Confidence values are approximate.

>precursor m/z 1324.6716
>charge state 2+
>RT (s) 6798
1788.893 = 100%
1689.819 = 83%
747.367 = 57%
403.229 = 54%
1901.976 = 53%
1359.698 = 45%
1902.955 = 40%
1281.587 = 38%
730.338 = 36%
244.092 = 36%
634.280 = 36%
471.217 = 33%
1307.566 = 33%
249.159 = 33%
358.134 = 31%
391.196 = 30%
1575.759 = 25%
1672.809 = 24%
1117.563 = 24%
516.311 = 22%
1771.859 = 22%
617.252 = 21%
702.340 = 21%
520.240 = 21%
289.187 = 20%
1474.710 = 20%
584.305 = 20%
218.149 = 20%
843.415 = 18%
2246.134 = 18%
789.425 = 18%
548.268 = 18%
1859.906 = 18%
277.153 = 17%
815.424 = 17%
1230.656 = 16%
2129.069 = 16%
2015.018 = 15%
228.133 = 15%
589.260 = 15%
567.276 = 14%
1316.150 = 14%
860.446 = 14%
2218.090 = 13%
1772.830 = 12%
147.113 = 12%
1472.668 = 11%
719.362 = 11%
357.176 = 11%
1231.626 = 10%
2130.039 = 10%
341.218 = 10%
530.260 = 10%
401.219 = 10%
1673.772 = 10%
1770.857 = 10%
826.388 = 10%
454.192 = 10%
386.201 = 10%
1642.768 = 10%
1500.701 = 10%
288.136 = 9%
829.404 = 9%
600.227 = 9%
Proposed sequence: YINENLIVNTDELGRDC(cam)LINAAK, high
PTMs: carbamidomethylation on C17
Formula: C113H186N32O39S
Intensity explained: 72%
Backbone bonds with an ion: 18 of 22
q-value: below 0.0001
Precursor neutral mass: 2647.329 Da
Matched peaks: 147.113 = y1 | 218.149 = y2 | 228.133 = IN internal | 244.092 = NE internal | 249.159 = a2 | 277.153 = b2 | 289.187 = y3 | 341.218 = NLI internal | 357.176 = INE internal | 358.134 = NEN internal | 386.201 = y4-17 | 391.196 = b3 | 403.229 = y4 | 471.217 = INEN internal | 516.311 = y5 | 520.240 = b4 | 617.252 = b5-17 | 634.280 = b5 | 730.338 = b6-17 | 747.367 = b6 | 789.425 = y7 | 843.415 = b7-17 | 860.446 = b7 | 1117.563 = y10 | 1230.656 = y11 | 1316.150 = parent-17^2 | 1359.698 = y12 | 1474.710 = y13 | 1575.759 = y14 | 1672.809 = y15-17 | 1689.819 = y15 | 1770.857 = y16-18 | 1771.859 = y16-17 | 1788.893 = y16 | 1859.906 = b16 | 1901.976 = y17 | 2129.069 = y19

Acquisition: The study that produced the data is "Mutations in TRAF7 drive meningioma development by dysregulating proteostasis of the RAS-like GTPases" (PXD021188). The sample was prepared from Homo sapiens. The study asks how loss of the E3 ubiquitin ligase TRAF7, mutated in meningioma, rewires the proteome of primary meningeal cells. These shotgun proteome runs likely compare TRAF7 knockdown (shTRAF7) with GFP control knockdown (shGFP), in triplicate. Tryptic digests of meningeal cells; about 3 µg peptides on an Ultimate 3000 RSLCnano with in-house C18 column and 140 min gradient, coupled to a Q Exactive HF; data-dependent top-16 acquisition, positive mode, HCD. Recorded for this sample: material: primary meningeal cells; extract: tryptic digest, total proteome. Digestion of the proteins employed trypsin. Acquisition instrument: Q Exactive HF.